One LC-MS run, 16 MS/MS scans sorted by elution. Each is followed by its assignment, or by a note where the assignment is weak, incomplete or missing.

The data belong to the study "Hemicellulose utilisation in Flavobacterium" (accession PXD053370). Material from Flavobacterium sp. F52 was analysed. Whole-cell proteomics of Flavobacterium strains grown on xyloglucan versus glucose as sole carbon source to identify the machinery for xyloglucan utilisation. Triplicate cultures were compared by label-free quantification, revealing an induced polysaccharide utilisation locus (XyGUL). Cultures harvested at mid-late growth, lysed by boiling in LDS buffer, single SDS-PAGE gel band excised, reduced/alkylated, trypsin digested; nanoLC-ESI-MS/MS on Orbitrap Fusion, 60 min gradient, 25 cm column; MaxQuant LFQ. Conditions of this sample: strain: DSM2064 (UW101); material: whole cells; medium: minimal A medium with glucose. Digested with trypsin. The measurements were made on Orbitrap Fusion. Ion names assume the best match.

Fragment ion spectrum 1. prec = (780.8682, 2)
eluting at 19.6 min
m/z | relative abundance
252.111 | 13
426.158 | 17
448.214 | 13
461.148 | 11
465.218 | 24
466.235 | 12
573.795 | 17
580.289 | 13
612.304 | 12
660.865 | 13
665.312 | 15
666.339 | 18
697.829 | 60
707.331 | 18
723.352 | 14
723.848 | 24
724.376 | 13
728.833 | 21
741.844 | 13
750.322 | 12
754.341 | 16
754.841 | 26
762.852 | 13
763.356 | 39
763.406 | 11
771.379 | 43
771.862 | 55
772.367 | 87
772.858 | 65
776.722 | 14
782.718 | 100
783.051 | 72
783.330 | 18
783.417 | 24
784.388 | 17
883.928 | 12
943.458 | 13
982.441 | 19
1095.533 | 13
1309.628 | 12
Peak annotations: no assignments
Likeliest peptide: unassigned

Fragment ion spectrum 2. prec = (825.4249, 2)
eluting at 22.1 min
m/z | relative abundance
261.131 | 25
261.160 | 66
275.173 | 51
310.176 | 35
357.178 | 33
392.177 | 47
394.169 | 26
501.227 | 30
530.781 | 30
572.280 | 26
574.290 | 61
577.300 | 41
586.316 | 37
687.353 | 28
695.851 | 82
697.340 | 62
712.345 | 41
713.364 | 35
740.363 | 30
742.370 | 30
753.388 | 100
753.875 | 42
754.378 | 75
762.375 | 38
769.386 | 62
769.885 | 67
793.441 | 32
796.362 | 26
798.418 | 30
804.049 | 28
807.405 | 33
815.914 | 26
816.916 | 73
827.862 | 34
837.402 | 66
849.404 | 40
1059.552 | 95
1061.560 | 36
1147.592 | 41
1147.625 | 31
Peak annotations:
ion	m/z
y2	275.173
y7	837.402
y14^2	753.388
b6	501.227
b8	742.370
Likeliest peptide: GSLAGDIQAN(+0.98)GKFDQK
Confidence: very weak
Also possible: HDAASAKVAHASAERK via the M+1 peak (very weak)

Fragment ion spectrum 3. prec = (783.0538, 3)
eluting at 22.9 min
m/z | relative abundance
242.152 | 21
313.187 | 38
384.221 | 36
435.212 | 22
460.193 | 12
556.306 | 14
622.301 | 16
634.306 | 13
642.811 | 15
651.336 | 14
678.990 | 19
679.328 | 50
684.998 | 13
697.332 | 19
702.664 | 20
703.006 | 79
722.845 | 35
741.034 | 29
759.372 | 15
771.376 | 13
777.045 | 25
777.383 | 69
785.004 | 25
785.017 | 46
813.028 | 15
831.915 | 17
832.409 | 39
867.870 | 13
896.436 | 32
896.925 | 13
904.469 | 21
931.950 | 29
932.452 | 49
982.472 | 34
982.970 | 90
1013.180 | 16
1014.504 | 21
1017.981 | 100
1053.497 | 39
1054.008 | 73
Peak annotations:
ion	m/z
y4	435.212
y8	904.469
y11^2	642.811
y14^2	831.915
y15^2	896.436
y16^2	931.950
y17^2	982.472
y18^2	1017.981
y19^2	1053.497
y21^3	759.372
b3	242.152
b4	313.187
b5	384.221
b7	556.306
y11-NH3^2	634.306
parent-H2O^3	777.045
parent-NH3^3	777.383
y16^2 13C	932.452
y19^2 13C	1054.008
Likeliest peptide: AGLAATAESYKQHN(+0.98)QDLINSSK
Confidence: moderate
Also possible: AGLAATAESYKQ(+0.98)HNQDLINSSK (very weak)

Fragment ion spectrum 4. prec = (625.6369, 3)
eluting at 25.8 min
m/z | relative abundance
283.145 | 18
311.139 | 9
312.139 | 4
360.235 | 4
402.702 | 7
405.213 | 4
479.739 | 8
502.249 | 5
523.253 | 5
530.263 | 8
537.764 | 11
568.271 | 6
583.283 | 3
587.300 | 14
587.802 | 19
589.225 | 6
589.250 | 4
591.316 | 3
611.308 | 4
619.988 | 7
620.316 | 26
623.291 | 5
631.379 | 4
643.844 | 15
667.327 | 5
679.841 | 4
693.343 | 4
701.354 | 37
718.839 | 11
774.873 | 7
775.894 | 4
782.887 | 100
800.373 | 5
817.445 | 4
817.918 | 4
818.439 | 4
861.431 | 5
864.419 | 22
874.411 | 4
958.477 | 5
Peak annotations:
ion	m/z
y3	360.235
y8^2	502.249
y9^2	537.764
y10^2	587.300
y11^2	643.844
y12^2	701.354
y13^2	782.887
y14^2	864.419
b2	311.139
b4	589.225
a2	283.145
y10^2 13C	587.802
Likeliest peptide: FYYDIVAERENN(+0.98)GRK
Confidence: strong
Also possible: none
Calculated mass: 1873.8959 Da
Precursor error: -3.7 ppm
Share of listed intensity explained: 61%

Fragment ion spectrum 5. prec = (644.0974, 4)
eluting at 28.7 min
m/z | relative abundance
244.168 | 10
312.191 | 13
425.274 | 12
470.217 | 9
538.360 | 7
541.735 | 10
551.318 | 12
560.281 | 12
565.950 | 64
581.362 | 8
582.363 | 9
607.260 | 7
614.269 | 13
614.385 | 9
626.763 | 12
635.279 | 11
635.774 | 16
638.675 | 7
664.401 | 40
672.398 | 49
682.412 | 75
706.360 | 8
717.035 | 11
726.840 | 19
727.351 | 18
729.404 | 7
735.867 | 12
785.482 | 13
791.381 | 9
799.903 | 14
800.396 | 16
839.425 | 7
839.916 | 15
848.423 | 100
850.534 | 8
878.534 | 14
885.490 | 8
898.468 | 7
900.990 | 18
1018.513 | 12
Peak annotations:
ion	m/z
y2	244.168
y5	614.385
y6	729.404
y12^2	735.867
y13^2	799.903
y14^2	848.423
y14^3	565.950
y18^2	1018.513
y19^3	717.035
b3	312.191
b4	425.274
b5	538.360
b7	682.412
b9	878.534
y12-NH3^2	727.351
y13-NH3^2	791.381
y14-H2O^2	839.425
y14-NH3^2	839.916
b7-H2O	664.401
a9	850.534
internal PLIISG	581.362
Likeliest peptide: TPLIISGPVPQGDRHEFN(+0.98)ELKPK
Confidence: strong
Also possible: none
Calculated mass: 2572.3649 Da
Precursor error: -1.7 ppm
Share of listed intensity explained: 65%

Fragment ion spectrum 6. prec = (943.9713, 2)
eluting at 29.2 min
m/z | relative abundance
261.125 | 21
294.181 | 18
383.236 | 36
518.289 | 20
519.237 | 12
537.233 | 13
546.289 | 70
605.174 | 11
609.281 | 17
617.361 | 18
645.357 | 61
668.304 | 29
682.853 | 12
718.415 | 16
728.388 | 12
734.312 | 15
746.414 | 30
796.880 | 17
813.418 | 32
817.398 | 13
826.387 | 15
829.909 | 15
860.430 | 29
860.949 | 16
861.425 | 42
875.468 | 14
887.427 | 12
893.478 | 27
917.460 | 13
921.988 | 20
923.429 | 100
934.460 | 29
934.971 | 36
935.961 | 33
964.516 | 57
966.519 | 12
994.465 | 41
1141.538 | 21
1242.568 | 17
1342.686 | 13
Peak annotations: no assignments
Likeliest peptide: none found

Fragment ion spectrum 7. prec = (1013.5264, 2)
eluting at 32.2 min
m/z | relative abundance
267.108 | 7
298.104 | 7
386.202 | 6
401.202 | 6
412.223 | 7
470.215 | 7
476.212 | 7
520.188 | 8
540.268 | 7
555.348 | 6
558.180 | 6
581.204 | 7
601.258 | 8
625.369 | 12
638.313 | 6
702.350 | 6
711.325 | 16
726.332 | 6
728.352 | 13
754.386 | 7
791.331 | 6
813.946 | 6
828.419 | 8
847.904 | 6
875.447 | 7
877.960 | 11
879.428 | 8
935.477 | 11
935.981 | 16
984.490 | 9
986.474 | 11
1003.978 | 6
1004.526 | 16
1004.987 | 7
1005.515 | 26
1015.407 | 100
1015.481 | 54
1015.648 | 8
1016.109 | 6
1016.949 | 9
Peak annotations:
ion	m/z
y5	625.369
y15^2	813.946
y17^2	935.477
b7	728.352
b7-NH3	711.325
parent-H2O^2	1004.526
y17^2 13C	935.981
Likeliest peptide: GVNETNIVVSSSVN(+0.98)HLVEK
Confidence: very weak
Also possible: none

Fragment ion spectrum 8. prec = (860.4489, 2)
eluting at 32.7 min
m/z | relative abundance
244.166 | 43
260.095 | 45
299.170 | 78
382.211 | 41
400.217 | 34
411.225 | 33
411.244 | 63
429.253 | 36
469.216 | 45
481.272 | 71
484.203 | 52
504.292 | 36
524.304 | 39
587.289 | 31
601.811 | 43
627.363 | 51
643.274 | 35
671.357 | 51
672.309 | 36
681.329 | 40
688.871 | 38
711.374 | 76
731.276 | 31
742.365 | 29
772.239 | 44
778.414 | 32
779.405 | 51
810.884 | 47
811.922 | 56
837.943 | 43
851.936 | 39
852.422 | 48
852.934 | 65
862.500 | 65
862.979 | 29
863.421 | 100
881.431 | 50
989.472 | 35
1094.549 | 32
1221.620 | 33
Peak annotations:
ion	m/z
y2	244.166
y8	778.414
y12	1221.620
y14^2	711.374
b4	299.170
b5	400.217
b8	742.365
b5-H2O	382.211
b6-H2O	481.272
parent-NH3^2	851.936
Likeliest peptide: AAGVTVQN(+0.98)VTGTFGTAPK
Confidence: weak
Also possible: AAGVTVQ(+0.98)NVTGTFGTAPK (very weak)

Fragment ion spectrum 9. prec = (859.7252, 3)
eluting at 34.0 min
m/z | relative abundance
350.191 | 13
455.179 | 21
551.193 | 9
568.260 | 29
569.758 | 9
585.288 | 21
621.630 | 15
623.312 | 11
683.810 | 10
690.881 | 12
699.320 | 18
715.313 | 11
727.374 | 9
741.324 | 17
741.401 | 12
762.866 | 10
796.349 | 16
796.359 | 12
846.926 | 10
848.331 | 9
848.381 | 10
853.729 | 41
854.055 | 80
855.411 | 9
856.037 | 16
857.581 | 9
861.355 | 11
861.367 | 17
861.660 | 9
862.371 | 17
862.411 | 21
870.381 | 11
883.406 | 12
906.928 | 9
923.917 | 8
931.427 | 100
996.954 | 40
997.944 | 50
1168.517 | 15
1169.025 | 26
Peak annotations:
ion	m/z
y11^2	683.810
y16^2	931.427
y17^2	996.954
y20^2	1168.517
b5	585.288
b4-NH3	455.179
b5-NH3	568.260
b7-NH3	796.359
parent-H2O^3	853.729
parent-NH3^3	854.055
y20^2 13C	1169.025
Likeliest peptide: QLDDIMPANVNTEMSNHYN(+0.98)ITR
Confidence: very weak
Also possible: QLDDIMPANVNTEMSN(+0.98)HYNITR (very weak)

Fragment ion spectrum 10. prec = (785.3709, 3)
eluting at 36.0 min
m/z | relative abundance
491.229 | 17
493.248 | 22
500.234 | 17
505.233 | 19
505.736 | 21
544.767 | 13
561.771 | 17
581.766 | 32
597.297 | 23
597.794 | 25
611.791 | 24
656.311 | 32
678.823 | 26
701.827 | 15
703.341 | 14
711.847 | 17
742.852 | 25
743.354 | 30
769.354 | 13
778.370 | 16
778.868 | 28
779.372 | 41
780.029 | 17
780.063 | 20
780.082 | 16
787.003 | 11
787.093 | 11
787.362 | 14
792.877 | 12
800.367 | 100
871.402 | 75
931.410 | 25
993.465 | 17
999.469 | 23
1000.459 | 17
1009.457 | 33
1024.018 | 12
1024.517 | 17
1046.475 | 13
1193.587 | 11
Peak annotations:
ion	m/z
y7	931.410
b8	993.465
b13^2	792.877
y13-NH3^2	800.367
b9-H2O^2	544.767
Likeliest peptide: ARDTYEEKIDSIYYDLDSR via the M+2 peak
Confidence: weak
Also possible: none

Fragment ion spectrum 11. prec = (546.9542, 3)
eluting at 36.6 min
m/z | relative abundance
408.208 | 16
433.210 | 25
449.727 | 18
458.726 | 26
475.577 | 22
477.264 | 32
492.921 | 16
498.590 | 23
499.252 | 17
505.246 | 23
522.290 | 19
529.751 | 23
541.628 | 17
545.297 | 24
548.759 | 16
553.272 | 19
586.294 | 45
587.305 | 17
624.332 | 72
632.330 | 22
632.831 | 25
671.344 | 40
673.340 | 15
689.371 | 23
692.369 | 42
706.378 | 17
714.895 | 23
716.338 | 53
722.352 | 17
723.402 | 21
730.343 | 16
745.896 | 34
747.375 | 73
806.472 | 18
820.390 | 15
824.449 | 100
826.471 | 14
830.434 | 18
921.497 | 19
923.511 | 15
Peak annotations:
ion	m/z
y4	477.264
y5	624.332
y6	723.402
y7	824.449
y8	923.511
b3	433.210
b5	716.338
b6^2	408.208
b7^2	458.726
y6-NH3	706.378
b7-H2O^2	449.727
b8-H2O^2	499.252
Likeliest peptide: (+26.02)-YKDPWVTVFSDKK
Confidence: strong
Also possible: none
Calculated mass: 1637.8453 Da
Precursor error: -2.8 ppm
Share of listed intensity explained: 38%

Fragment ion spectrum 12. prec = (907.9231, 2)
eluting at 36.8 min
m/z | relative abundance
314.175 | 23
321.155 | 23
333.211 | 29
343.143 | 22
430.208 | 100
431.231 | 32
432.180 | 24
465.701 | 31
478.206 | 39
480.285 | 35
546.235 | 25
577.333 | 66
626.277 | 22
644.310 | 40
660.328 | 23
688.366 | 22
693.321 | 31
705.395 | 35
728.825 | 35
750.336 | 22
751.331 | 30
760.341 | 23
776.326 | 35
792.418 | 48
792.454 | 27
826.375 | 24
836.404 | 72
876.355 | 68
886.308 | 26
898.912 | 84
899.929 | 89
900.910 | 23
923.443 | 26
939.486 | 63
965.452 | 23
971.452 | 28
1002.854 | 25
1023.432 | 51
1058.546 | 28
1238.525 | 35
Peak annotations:
ion	m/z
y3	333.211
y4	480.285
y5	577.333
y6	705.395
y7	792.418
y8	939.486
y11^2	660.328
b8	876.355
b9	1023.432
b11	1238.525
y6-NH3	688.366
y9-H2O	1058.546
b5-H2O	478.206
b14-H2O^2	776.326
b15-NH3^2	826.375
parent-H2O^2	898.912
internal PFSV	431.231
Likeliest peptide: GSGFFDQHFSQPFSVK
Confidence: strong
Also possible: none
Calculated mass: 1813.8424 Da
Precursor error: -5.9 ppm
Share of listed intensity explained: 48%

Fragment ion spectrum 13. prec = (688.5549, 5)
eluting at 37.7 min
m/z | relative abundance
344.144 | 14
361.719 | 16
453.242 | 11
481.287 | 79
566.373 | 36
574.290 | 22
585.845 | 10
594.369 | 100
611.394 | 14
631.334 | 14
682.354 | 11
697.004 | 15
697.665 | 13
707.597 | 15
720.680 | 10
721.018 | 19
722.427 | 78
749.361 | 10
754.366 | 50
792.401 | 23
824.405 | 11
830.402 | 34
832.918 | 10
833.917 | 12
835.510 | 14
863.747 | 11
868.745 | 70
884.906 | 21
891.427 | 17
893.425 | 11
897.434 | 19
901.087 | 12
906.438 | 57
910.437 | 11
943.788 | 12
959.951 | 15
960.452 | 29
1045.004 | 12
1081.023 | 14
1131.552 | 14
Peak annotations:
ion	m/z
y7	897.434
y9^2	574.290
y14^2	891.427
y15^2	959.951
y17^2	1045.004
y17^3	697.004
y18^3	720.680
y19^3	754.366
y21^3	830.402
y22^3	868.745
y23^3	906.438
b4	481.287
b5	594.369
b6	722.427
b6^2	361.719
b7	835.510
b19-H2O^2	1081.023
a5	566.373
internal LDD	344.144
internal PNIQ	453.242
y18^3 13C	721.018
y15^2 13C	960.452
Likeliest peptide: IRPNIQLDDITAGIHN(+0.98)NYELHLEQVEQHK
Confidence: weak
Also possible: IRPNIQLDDITAGIHNN(+0.98)YELHLEQVEQHK (very weak)

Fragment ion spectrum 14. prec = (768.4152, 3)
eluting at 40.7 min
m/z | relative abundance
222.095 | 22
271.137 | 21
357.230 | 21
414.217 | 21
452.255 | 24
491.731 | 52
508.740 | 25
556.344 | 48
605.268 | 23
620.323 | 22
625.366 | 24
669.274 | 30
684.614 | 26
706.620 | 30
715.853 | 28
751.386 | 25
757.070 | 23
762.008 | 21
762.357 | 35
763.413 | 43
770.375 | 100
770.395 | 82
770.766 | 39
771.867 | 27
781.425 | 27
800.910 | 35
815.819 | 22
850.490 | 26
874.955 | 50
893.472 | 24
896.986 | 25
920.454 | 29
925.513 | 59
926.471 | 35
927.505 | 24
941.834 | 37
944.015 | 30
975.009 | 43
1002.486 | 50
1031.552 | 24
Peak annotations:
ion	m/z
y9	925.513
y16^2	800.910
b5	556.344
Likeliest peptide: NKITVFN(+0.98)GLGSFVDATHIAVAK
Confidence: weak
Also possible: none

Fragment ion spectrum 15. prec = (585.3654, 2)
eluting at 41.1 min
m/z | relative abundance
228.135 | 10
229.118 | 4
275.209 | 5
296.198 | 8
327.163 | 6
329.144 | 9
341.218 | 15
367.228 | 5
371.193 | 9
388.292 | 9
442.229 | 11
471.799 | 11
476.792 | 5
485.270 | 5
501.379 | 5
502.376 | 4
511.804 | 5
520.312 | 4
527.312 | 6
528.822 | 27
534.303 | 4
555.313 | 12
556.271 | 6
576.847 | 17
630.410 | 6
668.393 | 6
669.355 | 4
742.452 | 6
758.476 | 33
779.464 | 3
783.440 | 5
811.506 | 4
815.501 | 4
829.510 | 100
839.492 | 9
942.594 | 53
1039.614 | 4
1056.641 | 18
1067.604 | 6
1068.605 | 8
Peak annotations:
ion	m/z
y2	275.209
y3	388.292
y4	501.379
y5	630.410
y6	758.476
y7	829.510
y8	942.594
y8^2	471.799
y9	1056.641
y9^2	528.822
b2	228.135
b3	341.218
b6	669.355
y7-H2O	811.506
y9-NH3	1039.614
y9-NH3^2	520.312
parent-NH3^2	576.847
internal AQE	329.144
internal QEI	371.193
internal LAQE	442.229
Likeliest peptide: INLAQEIIKK
Confidence: very strong
Also possible: none
Calculated mass: 1168.7180 Da
Precursor error: -1.5 ppm
Share of listed intensity explained: 75%

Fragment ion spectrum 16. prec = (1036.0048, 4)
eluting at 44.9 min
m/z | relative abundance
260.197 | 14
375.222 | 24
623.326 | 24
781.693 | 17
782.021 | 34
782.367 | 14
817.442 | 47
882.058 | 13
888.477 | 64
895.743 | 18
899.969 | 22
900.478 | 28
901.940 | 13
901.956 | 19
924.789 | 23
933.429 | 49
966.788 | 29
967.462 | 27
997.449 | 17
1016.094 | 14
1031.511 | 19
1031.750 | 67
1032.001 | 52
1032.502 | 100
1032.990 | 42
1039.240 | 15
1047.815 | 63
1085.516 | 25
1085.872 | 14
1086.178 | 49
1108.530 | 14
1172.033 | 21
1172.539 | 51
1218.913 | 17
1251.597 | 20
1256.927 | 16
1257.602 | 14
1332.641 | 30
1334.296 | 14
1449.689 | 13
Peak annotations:
ion	m/z
y2	260.197
y3	375.222
y7	817.442
y8	888.477
y16^2	899.969
y32^3	1257.602
b19^2	1172.033
b19^3	781.693
b22^3	895.743
b23^3	933.429
parent-H2O^4	1031.511
parent-NH3^4	1031.750
y16^2 13C	900.478
parent-NH3^4 13C	1032.001
b19^2 13C	1172.539
Likeliest peptide: TLRPYDDKGNLEYYQN(+0.98)NWAPMNIVNELANNTLDIK
Confidence: very weak
Also possible: TLRPYDDKGNLEYYQNN(+0.98)WAPMNIVNELANNTLDIK (very weak); TLRPYDDKGN(+0.98)LEYYQNNWAPMNIVNELANNTLDIK (very weak)